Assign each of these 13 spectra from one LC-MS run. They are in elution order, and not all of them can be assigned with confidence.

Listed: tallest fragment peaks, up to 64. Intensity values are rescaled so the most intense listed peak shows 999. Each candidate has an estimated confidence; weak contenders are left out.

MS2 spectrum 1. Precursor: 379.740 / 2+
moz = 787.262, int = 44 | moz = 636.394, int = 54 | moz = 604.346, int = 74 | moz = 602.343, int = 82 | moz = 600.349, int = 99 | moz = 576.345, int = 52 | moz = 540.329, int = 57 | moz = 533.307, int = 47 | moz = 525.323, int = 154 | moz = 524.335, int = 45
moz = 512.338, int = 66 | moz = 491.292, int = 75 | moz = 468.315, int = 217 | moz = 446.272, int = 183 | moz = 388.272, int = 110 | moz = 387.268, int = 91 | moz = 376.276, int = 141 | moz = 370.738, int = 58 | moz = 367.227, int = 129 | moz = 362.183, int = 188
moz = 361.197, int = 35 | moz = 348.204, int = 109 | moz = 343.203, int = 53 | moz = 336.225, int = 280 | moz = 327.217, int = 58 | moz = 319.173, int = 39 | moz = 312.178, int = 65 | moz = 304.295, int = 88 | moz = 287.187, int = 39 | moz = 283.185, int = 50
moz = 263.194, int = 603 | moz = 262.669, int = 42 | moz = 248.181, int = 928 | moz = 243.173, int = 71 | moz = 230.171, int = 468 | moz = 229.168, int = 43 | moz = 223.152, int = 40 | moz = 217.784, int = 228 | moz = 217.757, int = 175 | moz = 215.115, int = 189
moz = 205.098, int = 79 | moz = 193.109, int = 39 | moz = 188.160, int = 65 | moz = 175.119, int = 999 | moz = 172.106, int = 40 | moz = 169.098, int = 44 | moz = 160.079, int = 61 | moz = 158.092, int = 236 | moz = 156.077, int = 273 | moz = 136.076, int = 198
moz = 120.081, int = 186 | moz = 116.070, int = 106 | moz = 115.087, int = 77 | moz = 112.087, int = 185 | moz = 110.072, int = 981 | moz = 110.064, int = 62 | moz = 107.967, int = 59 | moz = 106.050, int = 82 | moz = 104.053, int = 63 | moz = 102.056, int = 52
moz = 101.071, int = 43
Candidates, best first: none found
Neutral mass: 757.465 Da

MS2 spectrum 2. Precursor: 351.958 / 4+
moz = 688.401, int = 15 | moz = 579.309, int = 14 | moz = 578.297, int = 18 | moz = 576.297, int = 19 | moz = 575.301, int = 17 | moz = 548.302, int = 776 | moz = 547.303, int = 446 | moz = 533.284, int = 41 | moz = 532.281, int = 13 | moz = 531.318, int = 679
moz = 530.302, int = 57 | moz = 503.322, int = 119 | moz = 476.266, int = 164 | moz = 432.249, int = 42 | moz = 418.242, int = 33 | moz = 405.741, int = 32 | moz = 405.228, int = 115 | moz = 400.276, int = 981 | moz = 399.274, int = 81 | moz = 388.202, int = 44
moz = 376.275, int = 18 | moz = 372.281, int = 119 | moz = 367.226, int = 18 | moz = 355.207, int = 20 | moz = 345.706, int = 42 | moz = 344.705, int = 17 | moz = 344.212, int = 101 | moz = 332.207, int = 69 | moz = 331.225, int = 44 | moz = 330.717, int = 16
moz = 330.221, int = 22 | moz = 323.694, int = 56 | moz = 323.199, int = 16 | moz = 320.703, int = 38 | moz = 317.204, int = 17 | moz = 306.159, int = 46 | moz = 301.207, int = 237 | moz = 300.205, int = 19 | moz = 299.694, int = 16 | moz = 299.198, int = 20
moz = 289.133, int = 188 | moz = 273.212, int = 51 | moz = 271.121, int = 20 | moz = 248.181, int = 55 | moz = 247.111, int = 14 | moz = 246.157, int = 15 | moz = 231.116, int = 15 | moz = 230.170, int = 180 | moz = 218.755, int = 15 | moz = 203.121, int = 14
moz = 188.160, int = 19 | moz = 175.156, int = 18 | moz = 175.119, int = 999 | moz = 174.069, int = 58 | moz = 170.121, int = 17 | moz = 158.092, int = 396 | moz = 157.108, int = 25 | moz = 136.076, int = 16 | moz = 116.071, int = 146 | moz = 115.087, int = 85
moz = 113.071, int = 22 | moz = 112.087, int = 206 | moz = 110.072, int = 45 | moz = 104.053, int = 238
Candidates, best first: unidentified
Neutral mass: 1403.803 Da

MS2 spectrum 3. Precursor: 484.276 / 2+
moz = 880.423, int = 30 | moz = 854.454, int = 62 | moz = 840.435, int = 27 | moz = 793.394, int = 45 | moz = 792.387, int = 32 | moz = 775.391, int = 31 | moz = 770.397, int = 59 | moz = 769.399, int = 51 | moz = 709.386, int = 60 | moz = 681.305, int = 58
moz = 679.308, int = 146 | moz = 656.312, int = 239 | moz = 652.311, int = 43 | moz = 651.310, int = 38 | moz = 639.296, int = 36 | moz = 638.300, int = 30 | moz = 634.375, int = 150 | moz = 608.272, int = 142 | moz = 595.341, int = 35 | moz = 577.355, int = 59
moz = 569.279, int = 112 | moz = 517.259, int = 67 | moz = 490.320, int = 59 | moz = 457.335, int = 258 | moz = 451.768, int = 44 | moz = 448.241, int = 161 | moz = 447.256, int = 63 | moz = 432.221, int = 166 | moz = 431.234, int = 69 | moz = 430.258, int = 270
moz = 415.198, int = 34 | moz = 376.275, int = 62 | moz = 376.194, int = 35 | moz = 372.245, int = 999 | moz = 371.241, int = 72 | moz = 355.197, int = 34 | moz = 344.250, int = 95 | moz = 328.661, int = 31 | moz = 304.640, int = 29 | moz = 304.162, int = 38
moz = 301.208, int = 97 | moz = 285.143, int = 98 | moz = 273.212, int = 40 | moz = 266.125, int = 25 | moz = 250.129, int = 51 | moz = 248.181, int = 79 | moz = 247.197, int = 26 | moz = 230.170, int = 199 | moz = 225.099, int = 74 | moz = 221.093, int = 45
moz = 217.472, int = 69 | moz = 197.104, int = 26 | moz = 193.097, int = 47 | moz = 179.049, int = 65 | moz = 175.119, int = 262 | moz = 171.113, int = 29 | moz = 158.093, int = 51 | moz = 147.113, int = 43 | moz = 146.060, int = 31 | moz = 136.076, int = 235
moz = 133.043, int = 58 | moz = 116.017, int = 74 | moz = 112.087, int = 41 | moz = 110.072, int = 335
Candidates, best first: none found
Neutral mass: 966.537 Da

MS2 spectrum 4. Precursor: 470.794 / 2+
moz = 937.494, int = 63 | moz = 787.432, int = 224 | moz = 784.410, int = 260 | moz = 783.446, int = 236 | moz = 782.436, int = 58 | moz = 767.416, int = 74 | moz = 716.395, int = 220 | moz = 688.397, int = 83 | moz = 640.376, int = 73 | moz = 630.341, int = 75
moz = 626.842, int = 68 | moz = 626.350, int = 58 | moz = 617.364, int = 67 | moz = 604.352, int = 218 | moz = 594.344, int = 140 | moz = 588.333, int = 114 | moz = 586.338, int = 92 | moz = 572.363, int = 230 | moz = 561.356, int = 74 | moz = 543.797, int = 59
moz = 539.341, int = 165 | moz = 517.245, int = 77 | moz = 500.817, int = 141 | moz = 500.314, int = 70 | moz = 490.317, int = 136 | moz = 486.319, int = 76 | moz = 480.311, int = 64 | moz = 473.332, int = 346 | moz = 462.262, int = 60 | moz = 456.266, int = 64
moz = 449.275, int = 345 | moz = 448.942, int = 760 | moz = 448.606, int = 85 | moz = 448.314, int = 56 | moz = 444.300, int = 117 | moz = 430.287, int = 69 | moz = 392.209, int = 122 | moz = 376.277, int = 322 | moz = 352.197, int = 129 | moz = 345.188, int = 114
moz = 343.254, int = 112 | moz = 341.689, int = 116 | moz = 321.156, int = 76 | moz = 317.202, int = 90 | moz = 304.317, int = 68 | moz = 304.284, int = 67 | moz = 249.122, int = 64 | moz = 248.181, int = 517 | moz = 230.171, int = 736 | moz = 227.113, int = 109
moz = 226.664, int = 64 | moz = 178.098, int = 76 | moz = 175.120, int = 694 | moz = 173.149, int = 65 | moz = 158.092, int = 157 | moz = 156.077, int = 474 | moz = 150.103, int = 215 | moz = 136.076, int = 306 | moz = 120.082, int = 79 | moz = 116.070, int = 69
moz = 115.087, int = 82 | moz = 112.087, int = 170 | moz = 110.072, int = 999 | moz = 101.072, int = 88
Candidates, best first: not identified
Neutral mass: 939.573 Da

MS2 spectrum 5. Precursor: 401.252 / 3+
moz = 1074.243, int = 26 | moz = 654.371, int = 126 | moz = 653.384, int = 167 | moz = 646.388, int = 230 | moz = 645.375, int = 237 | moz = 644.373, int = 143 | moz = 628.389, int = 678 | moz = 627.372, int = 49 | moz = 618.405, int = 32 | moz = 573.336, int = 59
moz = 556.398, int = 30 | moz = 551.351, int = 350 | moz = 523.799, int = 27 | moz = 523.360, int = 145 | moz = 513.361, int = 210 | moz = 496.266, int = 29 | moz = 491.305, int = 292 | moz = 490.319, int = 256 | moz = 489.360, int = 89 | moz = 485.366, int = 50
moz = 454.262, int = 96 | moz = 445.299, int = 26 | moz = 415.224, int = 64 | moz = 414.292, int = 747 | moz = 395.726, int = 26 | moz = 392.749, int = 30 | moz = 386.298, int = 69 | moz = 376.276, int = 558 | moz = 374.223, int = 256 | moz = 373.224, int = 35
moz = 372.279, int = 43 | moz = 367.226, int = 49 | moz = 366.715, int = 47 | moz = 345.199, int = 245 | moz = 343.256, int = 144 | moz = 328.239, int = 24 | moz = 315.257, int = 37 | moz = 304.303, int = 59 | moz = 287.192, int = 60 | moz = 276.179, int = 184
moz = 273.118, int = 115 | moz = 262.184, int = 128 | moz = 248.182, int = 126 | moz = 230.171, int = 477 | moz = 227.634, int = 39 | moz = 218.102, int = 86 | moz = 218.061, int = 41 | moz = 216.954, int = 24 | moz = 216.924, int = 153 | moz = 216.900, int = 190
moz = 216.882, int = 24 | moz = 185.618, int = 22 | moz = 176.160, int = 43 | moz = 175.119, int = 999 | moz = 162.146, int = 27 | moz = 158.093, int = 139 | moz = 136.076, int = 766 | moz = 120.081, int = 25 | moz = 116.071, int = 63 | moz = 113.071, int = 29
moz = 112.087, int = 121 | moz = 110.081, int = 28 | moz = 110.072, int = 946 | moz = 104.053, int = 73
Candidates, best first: no peptide assigned
Neutral mass: 1200.734 Da

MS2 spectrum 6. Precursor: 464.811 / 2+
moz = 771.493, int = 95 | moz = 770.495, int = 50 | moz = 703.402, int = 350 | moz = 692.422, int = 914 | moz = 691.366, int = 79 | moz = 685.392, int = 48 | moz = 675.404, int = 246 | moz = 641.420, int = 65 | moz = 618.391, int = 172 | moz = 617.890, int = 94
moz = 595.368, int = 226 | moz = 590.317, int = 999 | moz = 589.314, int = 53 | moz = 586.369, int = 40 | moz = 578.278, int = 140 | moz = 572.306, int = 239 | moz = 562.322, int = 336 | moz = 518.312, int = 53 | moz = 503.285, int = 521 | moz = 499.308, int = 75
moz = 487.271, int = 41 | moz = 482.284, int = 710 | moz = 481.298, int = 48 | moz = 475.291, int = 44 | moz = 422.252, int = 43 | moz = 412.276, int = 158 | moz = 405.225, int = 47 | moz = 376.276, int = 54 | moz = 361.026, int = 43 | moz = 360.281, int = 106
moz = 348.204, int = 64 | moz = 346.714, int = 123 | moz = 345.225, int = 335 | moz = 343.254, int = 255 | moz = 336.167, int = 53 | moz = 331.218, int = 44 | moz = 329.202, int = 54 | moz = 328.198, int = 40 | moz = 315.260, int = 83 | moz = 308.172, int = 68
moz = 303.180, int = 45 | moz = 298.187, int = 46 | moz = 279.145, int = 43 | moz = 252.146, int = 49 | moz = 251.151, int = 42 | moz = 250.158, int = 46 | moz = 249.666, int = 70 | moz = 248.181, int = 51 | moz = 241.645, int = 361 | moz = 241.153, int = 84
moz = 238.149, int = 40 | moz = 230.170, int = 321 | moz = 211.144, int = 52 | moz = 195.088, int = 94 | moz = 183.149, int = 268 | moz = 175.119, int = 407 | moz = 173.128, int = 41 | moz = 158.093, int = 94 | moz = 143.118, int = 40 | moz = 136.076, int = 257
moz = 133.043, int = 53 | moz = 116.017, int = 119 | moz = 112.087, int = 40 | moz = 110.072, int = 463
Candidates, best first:
1. [TMT6plex]-LAGLGLR, probability 50%
Neutral mass: 927.607 Da
Interpreted peaks:
175.119 y1
345.225 y3
586.369 y6
343.254 b1
641.420 b5
158.093 y1-NH3
328.198 y3-NH3
315.260 a1
112.087 imm. R-NH3
230.170 intact tag
Likely interfering peptide: [TMT6plex]-LC[Carbamidomethyl]SIPIHGIR [z=3] - y4 482.284, b2 503.285, b3 590.317, y5 595.368, y6 692.422, b4 703.402

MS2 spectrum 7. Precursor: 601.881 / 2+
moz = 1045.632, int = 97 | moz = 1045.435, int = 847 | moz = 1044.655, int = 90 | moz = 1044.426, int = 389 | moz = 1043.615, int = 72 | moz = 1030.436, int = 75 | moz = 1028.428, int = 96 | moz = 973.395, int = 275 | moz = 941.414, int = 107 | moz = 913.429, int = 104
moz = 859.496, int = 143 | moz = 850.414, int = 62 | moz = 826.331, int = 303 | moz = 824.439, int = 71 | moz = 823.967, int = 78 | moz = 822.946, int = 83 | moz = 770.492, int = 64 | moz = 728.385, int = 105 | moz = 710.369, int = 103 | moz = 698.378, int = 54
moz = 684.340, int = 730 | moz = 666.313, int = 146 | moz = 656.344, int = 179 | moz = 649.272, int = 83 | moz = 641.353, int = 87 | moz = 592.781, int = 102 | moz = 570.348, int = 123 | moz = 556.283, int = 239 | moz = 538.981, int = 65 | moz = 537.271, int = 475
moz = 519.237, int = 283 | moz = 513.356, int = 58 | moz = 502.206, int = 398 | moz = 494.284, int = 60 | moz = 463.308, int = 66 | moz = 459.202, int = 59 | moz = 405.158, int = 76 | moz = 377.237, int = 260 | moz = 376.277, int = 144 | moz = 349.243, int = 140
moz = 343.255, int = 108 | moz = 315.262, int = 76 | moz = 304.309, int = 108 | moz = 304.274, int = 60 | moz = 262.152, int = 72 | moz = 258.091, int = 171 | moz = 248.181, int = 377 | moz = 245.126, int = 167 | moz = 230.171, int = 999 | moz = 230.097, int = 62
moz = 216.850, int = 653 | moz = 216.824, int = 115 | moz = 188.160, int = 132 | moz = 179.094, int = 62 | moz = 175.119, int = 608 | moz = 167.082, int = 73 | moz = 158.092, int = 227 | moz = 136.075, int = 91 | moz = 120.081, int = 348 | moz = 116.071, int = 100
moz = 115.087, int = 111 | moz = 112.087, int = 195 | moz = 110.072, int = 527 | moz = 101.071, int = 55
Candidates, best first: no confident match
Neutral mass: 1201.747 Da

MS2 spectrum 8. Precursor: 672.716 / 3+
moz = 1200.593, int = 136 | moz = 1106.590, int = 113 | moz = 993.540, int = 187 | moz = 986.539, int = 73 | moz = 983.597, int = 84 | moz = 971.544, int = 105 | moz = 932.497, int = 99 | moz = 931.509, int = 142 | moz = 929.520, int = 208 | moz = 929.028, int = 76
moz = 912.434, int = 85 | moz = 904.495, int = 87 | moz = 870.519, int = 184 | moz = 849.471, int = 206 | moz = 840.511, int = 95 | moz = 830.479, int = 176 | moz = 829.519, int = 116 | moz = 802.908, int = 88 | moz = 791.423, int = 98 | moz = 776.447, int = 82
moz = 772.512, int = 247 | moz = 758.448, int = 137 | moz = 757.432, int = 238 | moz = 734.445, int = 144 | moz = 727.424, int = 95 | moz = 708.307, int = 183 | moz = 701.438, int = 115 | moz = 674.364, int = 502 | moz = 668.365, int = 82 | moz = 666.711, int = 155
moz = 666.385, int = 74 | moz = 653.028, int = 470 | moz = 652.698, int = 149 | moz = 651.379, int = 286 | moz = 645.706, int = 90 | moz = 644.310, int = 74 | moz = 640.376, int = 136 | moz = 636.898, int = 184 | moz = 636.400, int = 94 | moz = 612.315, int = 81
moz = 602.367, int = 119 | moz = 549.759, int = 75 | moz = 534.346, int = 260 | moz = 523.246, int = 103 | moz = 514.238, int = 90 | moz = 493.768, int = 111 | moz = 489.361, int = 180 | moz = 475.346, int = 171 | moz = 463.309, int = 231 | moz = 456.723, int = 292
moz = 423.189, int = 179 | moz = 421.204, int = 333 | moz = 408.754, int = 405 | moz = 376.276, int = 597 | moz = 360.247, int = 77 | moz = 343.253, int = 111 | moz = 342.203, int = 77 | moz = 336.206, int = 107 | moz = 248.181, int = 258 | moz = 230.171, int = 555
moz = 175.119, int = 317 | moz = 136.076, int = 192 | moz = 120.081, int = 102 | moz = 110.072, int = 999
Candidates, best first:
1. [TMT6plex]-VLEADLLTNM[Oxidation]HASK[TMT6plex], probability 85%
Calculated monoisotopic mass: 2015.1127 Da; Backbone bonds with an ion: 7 of 13; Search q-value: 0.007; Protein: Neurotensin/neuromedin N (Nts, A6IGA8); Protein positions: 31-44; Species: Rattus norvegicus; Neutral mass: 2015.126 Da; Order not fixed by the main ion series: V1-D5, T8-M10
Interpreted peaks:
376.276 y1
463.309 y2
534.346 y3
336.206 y4^2
757.432 b5
870.519 b6
983.597 b7
651.379 p-CH4SO^3
666.711 p-H2O^3
342.203 int DLL
110.072 imm. H
230.171 intact tag

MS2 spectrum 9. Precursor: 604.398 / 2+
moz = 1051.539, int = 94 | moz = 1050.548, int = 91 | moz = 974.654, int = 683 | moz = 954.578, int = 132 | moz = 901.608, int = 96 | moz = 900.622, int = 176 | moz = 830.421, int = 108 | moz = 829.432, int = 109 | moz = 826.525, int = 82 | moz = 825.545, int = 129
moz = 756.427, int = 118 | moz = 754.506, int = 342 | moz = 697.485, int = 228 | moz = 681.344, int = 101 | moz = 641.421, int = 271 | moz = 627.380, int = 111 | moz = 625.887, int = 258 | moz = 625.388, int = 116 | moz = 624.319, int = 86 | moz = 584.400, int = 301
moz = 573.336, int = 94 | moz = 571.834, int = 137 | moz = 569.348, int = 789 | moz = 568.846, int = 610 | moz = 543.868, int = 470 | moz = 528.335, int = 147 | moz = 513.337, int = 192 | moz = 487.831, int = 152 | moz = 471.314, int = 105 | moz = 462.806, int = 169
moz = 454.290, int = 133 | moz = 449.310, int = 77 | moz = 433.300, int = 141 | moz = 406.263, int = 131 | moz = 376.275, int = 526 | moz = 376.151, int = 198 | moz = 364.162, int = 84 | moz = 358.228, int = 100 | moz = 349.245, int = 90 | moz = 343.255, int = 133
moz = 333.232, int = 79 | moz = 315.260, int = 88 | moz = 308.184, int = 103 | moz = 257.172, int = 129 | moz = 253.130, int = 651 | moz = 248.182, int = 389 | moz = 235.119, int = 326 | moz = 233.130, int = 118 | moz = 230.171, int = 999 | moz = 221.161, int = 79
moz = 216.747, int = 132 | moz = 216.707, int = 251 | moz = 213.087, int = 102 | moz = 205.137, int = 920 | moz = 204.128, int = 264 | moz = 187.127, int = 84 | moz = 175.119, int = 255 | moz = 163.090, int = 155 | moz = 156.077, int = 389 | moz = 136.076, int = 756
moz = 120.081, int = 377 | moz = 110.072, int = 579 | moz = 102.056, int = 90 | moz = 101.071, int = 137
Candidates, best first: unidentified
Neutral mass: 1206.781 Da
Seems to contain ions of: [TMT6plex]-QLLLQEVENHK[TMT6plex] [z=3] - y1 376.275, b2 471.314, y2 513.337, b3 584.400, y3 627.380, b4 697.485, b5 825.545, b6 954.578

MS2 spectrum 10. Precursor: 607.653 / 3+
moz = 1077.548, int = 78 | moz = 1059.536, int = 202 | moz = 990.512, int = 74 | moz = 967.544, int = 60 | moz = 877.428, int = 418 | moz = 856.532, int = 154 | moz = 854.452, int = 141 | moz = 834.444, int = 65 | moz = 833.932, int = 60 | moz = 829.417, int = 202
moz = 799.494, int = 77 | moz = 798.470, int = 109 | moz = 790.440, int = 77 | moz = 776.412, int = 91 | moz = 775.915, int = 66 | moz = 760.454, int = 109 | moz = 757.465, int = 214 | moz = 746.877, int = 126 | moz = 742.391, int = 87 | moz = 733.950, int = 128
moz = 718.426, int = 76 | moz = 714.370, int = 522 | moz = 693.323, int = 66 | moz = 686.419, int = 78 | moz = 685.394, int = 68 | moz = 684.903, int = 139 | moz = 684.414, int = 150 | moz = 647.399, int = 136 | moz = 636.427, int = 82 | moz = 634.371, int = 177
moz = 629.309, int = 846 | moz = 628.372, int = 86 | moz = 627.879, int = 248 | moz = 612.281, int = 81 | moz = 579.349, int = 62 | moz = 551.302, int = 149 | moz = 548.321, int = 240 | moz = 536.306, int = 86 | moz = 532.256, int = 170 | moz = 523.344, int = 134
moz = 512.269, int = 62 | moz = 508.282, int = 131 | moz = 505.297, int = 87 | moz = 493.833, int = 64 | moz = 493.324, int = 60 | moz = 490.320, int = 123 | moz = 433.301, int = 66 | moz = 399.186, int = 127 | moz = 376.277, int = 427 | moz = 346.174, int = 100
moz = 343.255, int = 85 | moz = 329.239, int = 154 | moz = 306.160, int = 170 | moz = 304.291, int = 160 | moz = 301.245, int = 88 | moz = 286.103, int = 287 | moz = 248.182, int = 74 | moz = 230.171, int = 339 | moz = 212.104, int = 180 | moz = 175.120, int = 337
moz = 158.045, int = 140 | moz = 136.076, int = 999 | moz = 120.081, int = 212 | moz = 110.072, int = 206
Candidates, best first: unassigned
Neutral mass: 1819.937 Da
Seems to contain ions of: [TMT6plex]-FSSYYLSLPPEMR [z=3] - y1 175.120, y2 306.160, y4 532.256, b3 551.302, y5 629.309, b4 714.370, y6 742.391, b5 877.428, b6 990.512, b7 1077.548

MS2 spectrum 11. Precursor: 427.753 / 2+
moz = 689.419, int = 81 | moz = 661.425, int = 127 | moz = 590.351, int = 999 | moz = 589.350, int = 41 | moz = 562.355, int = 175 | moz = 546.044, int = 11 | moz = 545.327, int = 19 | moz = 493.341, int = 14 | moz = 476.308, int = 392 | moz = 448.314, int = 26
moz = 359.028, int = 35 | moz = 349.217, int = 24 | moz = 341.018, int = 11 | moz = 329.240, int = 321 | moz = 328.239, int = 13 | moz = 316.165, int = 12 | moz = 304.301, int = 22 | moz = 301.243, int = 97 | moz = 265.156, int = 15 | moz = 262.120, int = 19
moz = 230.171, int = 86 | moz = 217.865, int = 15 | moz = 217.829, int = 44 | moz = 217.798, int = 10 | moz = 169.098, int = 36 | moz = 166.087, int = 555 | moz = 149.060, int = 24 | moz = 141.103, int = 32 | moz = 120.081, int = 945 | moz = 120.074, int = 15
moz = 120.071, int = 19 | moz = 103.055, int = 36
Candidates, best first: not identified
Neutral mass: 853.491 Da

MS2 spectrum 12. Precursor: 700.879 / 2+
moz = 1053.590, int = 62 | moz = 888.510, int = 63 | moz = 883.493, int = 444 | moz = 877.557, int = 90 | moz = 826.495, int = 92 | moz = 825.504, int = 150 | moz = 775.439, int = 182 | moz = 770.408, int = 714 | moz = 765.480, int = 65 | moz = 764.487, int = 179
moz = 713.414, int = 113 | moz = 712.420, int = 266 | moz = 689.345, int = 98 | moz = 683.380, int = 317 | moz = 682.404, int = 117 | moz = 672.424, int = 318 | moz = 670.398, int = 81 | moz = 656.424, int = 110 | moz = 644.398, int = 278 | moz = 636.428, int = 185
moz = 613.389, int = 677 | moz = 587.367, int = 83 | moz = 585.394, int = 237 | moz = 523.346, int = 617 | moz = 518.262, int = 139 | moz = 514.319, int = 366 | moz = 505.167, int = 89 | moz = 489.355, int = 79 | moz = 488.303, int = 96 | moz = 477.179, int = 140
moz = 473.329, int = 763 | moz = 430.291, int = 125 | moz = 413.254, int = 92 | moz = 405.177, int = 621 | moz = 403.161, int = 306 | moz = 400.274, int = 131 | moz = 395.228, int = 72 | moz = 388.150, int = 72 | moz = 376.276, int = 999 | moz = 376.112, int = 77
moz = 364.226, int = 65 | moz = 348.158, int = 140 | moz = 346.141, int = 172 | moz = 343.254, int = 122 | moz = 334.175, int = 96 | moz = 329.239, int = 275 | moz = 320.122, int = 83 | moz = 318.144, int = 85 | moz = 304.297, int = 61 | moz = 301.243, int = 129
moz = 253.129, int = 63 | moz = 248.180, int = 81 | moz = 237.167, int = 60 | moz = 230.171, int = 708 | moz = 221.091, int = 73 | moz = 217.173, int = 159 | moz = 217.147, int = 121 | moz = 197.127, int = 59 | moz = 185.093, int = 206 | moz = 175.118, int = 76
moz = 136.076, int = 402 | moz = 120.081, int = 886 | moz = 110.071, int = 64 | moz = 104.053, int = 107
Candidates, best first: no reliable match
Neutral mass: 1399.743 Da

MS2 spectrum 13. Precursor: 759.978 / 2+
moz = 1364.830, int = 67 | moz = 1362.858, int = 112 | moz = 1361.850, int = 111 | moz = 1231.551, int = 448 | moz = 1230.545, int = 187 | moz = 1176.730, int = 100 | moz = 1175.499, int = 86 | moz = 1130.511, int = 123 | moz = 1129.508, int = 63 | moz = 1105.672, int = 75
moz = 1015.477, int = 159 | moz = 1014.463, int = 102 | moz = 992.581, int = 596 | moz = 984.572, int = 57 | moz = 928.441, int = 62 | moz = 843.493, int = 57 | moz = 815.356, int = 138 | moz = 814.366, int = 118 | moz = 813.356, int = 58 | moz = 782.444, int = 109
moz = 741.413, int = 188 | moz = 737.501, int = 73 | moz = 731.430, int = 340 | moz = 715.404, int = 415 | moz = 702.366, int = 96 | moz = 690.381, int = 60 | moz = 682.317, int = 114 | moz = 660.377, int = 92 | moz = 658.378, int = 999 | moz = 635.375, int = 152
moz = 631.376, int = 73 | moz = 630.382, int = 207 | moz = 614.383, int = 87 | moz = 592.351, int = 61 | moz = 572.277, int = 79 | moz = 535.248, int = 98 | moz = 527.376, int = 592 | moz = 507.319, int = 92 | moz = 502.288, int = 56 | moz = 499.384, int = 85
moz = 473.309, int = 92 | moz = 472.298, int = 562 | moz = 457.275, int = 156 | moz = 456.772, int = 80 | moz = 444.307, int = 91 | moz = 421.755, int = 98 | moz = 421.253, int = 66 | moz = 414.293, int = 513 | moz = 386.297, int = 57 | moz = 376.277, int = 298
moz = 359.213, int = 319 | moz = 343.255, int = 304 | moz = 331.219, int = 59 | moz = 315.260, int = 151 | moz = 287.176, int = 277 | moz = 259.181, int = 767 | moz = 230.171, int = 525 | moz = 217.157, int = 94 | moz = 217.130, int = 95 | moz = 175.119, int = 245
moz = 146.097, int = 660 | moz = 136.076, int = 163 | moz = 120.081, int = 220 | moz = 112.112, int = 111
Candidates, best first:
1. [TMT6plex]-LALPLFGAMK[TMT6plex], probability 99%
Calculated monoisotopic mass: 1517.9409 Da; Backbone bonds with an ion: 7 of 9; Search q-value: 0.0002; Neutral mass: 1517.941 Da; Order not fixed by the main ion series: P4-L5, G7-A8
Interpreted peaks:
376.277 y1
507.319 y2
635.375 y4
782.444 y5
992.581 y7
1105.672 y8
343.255 b1
414.293 b2
527.376 b3
315.260 a1
386.297 a2
499.384 a3
120.081 imm. F
230.171 intact tag

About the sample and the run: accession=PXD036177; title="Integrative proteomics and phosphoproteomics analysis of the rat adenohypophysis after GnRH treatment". organism=Rattus norvegicus. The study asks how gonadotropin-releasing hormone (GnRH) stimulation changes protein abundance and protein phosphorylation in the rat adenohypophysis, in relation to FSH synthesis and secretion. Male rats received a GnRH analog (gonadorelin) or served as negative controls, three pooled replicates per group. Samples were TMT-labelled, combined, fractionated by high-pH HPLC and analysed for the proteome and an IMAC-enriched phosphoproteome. Digestion was done with trypsin. Spectra from Q Exactive HF, fragmentation method HCD.